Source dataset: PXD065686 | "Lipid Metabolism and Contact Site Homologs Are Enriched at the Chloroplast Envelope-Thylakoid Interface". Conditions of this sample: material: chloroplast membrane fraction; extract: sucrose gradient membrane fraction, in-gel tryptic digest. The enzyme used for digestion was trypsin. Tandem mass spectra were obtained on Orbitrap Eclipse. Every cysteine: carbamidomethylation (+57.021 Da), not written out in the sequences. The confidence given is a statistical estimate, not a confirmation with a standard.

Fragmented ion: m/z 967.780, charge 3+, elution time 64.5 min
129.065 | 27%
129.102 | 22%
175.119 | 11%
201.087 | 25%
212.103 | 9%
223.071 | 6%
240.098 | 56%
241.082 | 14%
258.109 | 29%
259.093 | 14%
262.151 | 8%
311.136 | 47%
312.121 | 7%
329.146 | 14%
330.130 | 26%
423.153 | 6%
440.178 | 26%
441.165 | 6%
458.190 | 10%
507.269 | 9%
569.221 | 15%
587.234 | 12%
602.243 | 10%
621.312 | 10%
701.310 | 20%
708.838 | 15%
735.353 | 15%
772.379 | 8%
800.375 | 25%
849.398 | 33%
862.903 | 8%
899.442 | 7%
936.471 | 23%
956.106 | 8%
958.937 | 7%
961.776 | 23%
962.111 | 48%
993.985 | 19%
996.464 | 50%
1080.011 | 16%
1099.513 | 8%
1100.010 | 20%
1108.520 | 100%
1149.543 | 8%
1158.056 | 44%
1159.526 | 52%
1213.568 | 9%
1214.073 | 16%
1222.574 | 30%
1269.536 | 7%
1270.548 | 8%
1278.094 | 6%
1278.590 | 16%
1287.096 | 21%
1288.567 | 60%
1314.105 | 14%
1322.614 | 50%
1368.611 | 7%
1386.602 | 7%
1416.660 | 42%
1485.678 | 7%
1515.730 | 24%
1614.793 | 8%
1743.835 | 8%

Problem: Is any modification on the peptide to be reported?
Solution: No modification to report.

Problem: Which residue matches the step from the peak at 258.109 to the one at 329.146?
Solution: The two peaks differ by 71.037; this matches alanine (A), residue mass 71.037.

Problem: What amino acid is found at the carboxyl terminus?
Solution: R, that is, arginine.

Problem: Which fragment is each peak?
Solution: 175.119: y1, 201.087: internal-AE, 240.098: b2-H2O, 241.082: b2-NH3, 258.109: b2, 259.093: internal-EE, 311.136: b3-H2O, 312.121: b3-NH3, 329.146: b3, 330.130: internal-AEE, 440.178: b4-H2O, 441.165: b4-NH3, 458.190: b4, 507.269: y4, 569.221: b5-H2O, 587.234: b5, 621.312: y5, 708.838: y11(2+), 735.353: y6, 849.398: y7, 862.903: b16-H2O(2+), 936.471: y15(2+), 961.776: parent-H2O(3+), 962.111: parent-NH3(3+), 993.985: y16(2+), 996.464: y8, 1080.011: y18(2+), 1099.513: y19-H2O(2+), 1100.010: y19-NH3(2+), 1108.520: y19(2+), 1149.543: y20-NH3(2+), 1158.056: y20(2+), 1159.526: y9, 1213.568: y21-H2O(2+), 1214.073: y21-NH3(2+), 1222.574: y21(2+), 1269.536: b12-H2O, 1270.548: y10-H2O, 1278.094: y22-H2O(2+), 1278.590: y22-NH3(2+), 1287.096: y22(2+), 1288.567: y10, 1314.105: y23-NH3(2+), 1322.614: y23(2+), 1386.602: b13, 1416.660: y11, 1485.678: b14, 1515.730: y12, 1614.793: y13, 1743.835: y14

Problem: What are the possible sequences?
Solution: EQAEEVGGDDKEVVKEYFNNNGFQR
P(correct): 99%

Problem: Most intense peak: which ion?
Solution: Peak m/z 1108.520 -> y19(2+): the last 19 residues (GGDDKEVVKEYFNNNGFQR), charge 2+.